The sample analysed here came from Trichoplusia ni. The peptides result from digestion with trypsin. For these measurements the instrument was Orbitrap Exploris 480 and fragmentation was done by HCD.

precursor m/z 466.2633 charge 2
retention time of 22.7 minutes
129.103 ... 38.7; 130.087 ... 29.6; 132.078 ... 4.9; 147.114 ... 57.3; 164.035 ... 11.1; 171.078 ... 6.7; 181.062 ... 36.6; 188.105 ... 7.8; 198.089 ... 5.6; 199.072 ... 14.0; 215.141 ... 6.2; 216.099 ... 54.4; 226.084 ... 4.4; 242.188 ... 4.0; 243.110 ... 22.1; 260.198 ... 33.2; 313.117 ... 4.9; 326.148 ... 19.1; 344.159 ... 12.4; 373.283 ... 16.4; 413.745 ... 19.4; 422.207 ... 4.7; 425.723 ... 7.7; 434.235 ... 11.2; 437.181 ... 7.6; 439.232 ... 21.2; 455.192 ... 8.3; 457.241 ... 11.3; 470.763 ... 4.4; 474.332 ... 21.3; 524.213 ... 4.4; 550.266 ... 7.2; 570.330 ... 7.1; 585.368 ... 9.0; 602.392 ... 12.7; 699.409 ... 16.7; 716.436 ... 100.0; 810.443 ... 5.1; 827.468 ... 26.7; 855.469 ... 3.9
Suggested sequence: SQNQTLLK
Match probability: 99%
Modified residues: none
Cleavages seen: 6 of 7
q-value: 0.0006
Protein match: Small ribosomal subunit protein mS29 (LOC113496668, A0A7E5VUE2)
Position in protein: 167-174
Taxon: Trichoplusia ni
Precursor neutral mass: 930.512 Da
Labelled peaks:
y1: 147.114
y2: 260.198
y3: 373.283
y4: 474.332
y5: 602.392
y6: 716.436
b2: 216.099
y1-H2O: 129.103
y1-NH3: 130.087
y2-H2O: 242.188
y5-NH3: 585.368
y6-NH3: 699.409
y7-NH3: 827.468
y7-H2O²⁺: 413.745
b2-H2O: 198.089
b2-NH3: 199.072
b3-NH3: 313.117
a2: 188.105
internal-TL: 215.141
internal-QN: 243.110
internal-NQT-H2O: 326.148
internal-NQT: 344.159
internal-NQTL: 457.241